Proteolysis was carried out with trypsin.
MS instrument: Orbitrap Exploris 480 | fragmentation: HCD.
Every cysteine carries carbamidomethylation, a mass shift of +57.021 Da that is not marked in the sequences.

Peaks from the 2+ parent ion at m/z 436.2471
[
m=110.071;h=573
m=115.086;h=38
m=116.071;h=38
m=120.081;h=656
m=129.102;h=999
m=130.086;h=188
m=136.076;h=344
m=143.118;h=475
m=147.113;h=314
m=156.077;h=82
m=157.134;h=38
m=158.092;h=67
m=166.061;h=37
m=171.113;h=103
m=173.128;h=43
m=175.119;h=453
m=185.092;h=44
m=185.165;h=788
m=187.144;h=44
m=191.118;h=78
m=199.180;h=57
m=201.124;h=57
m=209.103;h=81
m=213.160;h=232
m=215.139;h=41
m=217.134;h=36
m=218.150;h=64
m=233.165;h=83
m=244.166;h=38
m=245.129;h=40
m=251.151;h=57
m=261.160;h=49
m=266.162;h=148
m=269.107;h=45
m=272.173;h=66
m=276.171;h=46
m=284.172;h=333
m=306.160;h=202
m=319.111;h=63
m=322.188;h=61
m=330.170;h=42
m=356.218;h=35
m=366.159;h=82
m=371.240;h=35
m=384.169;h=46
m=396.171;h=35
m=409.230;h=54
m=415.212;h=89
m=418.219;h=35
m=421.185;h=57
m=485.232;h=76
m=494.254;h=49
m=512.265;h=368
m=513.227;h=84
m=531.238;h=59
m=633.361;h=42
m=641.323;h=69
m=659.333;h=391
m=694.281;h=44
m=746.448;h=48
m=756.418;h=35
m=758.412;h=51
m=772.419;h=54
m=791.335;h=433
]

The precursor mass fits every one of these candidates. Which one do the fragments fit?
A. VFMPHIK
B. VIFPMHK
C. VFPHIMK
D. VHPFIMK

B - VIFPMHK. Matched b and y ions per candidate: 2 for A, 8 for B, 2 for C and 2 for D.

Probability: 99%
Marked peaks: 110.071 = H immonium | 120.081 = F immonium | 129.102 = y1-H2O | 130.086 = y1-NH3 | 147.113 = y1 | 185.165 = a2 | 213.160 = b2 | 217.134 = internal-FP-CO | 233.165 = internal-IF-CO | 245.129 = internal-FP | 261.160 = internal-IF | 266.162 = y2-H2O | 269.107 = internal-MH | 284.172 = y2 | 330.170 = y5²⁺ | 366.159 = internal-PMH | 415.212 = y3 | 494.254 = y4-H2O | 512.265 = y4 | 513.227 = internal-FPMH | 659.333 = y5 | 772.419 = y6